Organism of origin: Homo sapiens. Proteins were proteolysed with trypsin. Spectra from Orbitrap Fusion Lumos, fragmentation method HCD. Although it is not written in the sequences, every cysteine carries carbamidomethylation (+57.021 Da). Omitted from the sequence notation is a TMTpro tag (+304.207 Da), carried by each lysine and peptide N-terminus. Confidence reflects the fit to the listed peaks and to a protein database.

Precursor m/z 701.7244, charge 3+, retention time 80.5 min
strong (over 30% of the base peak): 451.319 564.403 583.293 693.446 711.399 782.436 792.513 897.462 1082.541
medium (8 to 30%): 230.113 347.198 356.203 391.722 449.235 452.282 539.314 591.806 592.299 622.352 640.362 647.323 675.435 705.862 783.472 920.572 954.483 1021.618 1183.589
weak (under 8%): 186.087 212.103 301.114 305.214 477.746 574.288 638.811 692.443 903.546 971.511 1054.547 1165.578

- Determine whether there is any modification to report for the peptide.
  No, nothing to report.

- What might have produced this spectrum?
  - FSTAADGQTQVEIK [0.99]

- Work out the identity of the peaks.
  y1	451.32
y2	564.40
y3	693.45
y4	792.51
y5	920.57
y6	1021.62
b1	452.28
b2	539.31
b3	640.36
b4	711.40
b5	782.44
b6	897.46
b7	954.48
b8	1082.54
b9	1183.59
y3-H2O	675.44
y5-NH3	903.55
b3-H2O	622.35
b9-H2O	1165.58
a8	1054.55
int. GQ	186.09
int. QT-H2O	212.10
int. QT	230.11
int. DGQ	301.11
cleaved tag	305.21

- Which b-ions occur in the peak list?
  b1, b2, b3, b4, b5, b6, b7, b8 and b9.

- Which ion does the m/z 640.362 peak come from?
  The signal at m/z 640.362 is annotated b3: the first 3 residues (FST), charge 1+.

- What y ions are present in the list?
  y1, y2, y3, y4, y5 and y6.

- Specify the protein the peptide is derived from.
  Stress-70 protein, mitochondrial (HSPA9, P38646), residues 472 to 485.